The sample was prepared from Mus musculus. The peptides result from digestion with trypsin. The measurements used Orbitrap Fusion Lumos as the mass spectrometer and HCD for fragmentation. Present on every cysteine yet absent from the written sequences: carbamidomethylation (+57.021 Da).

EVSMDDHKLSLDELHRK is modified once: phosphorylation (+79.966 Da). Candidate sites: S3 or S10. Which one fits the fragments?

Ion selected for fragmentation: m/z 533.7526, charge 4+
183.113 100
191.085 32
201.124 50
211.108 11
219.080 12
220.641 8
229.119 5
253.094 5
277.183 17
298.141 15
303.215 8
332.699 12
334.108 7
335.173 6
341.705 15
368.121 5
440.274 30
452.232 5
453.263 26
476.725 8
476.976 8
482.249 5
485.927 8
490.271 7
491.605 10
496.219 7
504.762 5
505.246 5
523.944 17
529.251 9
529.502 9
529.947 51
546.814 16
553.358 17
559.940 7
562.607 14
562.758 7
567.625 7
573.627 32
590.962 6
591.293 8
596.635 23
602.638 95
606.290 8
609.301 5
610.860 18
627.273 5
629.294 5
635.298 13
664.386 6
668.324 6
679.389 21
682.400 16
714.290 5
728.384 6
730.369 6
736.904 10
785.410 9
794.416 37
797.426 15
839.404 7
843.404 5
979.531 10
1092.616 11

The site is S10, and the peptide is written EVSMDDHKLS(ph)LDELHRK. When tested against y11(3+) at 485.927, y13(3+) at 562.607 and y14(3+) at 606.290, the placement at S10 holds and the placement at S3 does not.

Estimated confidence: firm, 99%
Peak labels:
- y2, 303.22
- y3, 440.27
- y3(2+), 220.64
- y4, 553.36
- y4(2+), 277.18
- y5, 682.40
- y5(2+), 341.71
- y6, 797.43
- y11(2+), 728.38
- y11(3+), 485.93
- y13(2+), 843.40
- y13(3+), 562.61
- y14(3+), 606.29
- y15(3+), 635.30
- y15(4+), 476.73
- y16(3+), 668.32
- b2, 229.12
- y5-18, 664.39
- y5-18(2+), 332.70
- y8-98, 979.53
- y8-98(2+), 490.27
- y9-98, 1092.62
- y9-98(2+), 546.81
- y10-98(2+), 610.86
- y11-98(2+), 679.39
- y12-98(2+), 736.90
- y13-98(2+), 794.42
- b2-18, 211.11
- b3-18, 298.14
- b10-98(2+), 562.76
- a2, 201.12
- p-18(4+), 529.25
- int. SM-28, 191.09
- int. SM, 219.08
- int. DH, 253.09
- int. SMD, 334.11
- int. DDH, 368.12
- int. DDHK, 496.22
- y15(4+)+i, 476.98
- p-18(4+)+i, 529.50